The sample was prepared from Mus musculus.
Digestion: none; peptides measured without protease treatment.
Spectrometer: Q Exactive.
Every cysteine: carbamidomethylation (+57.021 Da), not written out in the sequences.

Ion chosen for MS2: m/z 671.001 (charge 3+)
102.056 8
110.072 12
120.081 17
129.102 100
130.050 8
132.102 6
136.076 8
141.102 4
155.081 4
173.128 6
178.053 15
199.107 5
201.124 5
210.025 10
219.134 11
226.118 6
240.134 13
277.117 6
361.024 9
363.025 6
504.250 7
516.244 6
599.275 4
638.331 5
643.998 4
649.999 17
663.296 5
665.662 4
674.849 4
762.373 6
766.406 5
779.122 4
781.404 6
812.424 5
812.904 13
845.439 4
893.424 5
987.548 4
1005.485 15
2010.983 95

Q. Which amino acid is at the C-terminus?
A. L/I = leucine or isoleucine.

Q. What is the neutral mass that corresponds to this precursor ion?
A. Take the m/z, subtract 1.00728, multiply what remains by 3, and you get 2009.981 Da.

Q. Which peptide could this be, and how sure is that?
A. [Acetyl]-SEKFEVKDLNM[Oxidation]KPGMSL (probable)

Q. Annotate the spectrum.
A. 132.102: y1, 219.134: y2, 504.250: y5, 893.424: y8, 674.849: y12++, 812.904: y14++, 130.050: b1, 663.296: b5, 762.373: b6, 1005.485: b8, 201.124: y2-H2O, 516.244: b4-H2O, 102.056: a1, 2010.983: p, 120.081: F immonium